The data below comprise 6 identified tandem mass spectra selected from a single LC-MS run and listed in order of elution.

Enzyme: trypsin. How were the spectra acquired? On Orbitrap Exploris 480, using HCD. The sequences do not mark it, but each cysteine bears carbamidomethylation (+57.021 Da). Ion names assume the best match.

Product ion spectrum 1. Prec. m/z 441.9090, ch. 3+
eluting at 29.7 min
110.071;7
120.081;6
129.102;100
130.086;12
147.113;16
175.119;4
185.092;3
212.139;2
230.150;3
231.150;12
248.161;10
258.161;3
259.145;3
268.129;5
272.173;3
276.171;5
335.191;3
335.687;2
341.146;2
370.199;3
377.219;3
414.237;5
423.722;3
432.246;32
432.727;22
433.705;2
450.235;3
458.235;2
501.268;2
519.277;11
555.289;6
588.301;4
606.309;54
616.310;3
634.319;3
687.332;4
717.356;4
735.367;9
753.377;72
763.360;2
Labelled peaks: {"y1 +R": 175.12, "y2 +P": 272.17, "y4 +GE": 458.24, "y5 +P": 555.29}
Candidate peptides:
#1 RKIEQNPGEPR 0.90
Error: -0.2 ppm

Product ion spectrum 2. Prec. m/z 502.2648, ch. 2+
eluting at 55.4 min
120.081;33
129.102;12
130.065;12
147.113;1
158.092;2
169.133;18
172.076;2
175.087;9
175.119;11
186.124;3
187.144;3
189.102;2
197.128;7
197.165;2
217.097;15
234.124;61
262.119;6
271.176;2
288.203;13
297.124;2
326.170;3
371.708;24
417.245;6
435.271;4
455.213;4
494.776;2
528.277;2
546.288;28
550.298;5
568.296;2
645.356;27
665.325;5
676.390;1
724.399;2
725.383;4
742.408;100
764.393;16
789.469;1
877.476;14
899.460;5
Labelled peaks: {"y1 +R": 175.12, "y2 +L": 288.20, "y3 +E": 417.25, "y4 +E": 546.29, "y5 +V": 645.36, "y6 +P": 742.41, "y6^2": 371.71, "b2 +NF": 262.12, "y1-NH3": 158.09, "y2-NH3": 271.18, "y4-H2O": 528.28, "y6-H2O": 724.40, "y6-NH3": 725.38, "a2": 234.12, "internal PV-CO": 169.13, "internal PV": 197.13, "internal PVE": 326.17, "internal PVEE": 455.21, "internal PVEEL": 568.30, "immonium F": 120.08}
Candidate peptides:
#1 NFPVEELR 0.99
Error: +1.6 ppm

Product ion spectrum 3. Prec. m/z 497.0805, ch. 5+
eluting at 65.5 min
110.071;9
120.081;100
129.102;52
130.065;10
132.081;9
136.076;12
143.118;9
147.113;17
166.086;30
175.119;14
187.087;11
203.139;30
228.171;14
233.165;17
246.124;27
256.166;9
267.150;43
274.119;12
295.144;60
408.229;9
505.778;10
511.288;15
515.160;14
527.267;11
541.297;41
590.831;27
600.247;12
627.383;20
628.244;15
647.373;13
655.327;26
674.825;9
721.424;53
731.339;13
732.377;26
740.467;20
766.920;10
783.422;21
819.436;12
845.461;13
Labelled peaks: {"y1 +R": 175.12, "y4 +TNH": 527.27, "y5 +Q": 655.33, "y6 +K": 783.42, "y8^2 +NI": 505.78, "y9^2 +A": 541.30, "y10^2 +V": 590.83, "y11^2 +L": 647.37, "b7": 819.44, "y13-NH3^2": 766.92, "immonium H": 110.07, "immonium F": 120.08}
Candidate peptides:
#1 SKQSIQFIQQLVANIKQTNHR 0.90
Error: +2.0 ppm

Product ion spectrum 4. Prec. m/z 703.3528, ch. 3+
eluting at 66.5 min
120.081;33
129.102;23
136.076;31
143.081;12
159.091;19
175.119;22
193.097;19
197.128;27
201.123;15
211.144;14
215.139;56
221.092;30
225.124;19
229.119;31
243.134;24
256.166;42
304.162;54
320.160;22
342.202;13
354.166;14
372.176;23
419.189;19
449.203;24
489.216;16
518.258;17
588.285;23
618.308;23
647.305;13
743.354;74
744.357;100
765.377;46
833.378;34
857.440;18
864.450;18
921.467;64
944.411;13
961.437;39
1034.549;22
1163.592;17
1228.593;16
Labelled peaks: {"y1 +R": 175.12, "y2 +E": 304.16, "y3 +D": 419.19, "y4 +V": 518.26, "y6 +EW": 833.38, "y7 +Q": 961.44, "y10 +PGI": 1228.59, "b2 +AA": 143.08, "b3 +L": 256.17, "y7-NH3": 944.41, "internal LID": 342.20, "immonium W": 159.09}
Candidate peptides:
#1 AALIDPGANGPGIQEWVDER 0.90
Error: +1.5 ppm
Further peaks fit a co-eluting peptide: EIEIGVFGGELDK (2+), giving b2 243.13, b3 372.18, y6 618.31, y7 765.38, y8 864.45, y9 921.47, y10 1034.55, y11 1163.59

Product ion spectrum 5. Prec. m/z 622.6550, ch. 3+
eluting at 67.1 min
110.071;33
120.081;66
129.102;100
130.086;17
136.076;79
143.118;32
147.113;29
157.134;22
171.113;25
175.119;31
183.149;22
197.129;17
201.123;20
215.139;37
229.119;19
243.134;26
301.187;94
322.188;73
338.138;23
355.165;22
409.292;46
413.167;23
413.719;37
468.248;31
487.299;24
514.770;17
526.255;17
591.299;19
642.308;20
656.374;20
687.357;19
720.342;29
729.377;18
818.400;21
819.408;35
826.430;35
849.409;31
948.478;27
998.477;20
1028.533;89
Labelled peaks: {"y1 +K": 147.11, "y3 +PG": 301.19, "y7": 729.38, "y8 +P": 826.43, "y8^2": 413.72, "y10 +GD": 998.48, "b6": 642.31, "y1-H2O": 129.10, "y1-NH3": 130.09}
Candidate peptides:
#1 ENGIEVIIGDPADEIPGK 0.90
Error: +0.7 ppm

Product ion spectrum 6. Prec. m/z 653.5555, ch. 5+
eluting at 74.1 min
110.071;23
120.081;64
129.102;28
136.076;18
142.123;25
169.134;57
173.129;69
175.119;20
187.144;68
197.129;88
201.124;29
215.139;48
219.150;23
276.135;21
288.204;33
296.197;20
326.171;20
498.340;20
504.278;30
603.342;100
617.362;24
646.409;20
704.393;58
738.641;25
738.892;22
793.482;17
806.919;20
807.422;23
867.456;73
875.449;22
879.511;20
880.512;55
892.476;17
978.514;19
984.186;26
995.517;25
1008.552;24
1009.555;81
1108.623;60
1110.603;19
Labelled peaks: {"y1 +R": 175.12, "y2 +I": 288.20, "y4 +SE": 504.28, "y5 +L": 617.36, "y6 +S": 704.39, "y7 +Y": 867.46, "y8 +Q": 995.52, "y13^2": 806.92, "y14^2 +H": 875.45, "y22^3": 892.48, "y24^3 +FQ": 984.19, "b2 +IT": 215.14, "b2-H2O": 197.13, "b3-H2O": 296.20, "a2": 187.14, "internal TV-CO": 173.13, "internal TV": 201.12, "internal FQ": 276.14, "immonium H": 110.07, "immonium F": 120.08, "immonium Y": 136.08, "y13^2 isotope": 807.42}
Candidate peptides:
#1 ITVFQNQTLKDLLHFLNDKQYSLSEIR 0.90
Error: +1.9 ppm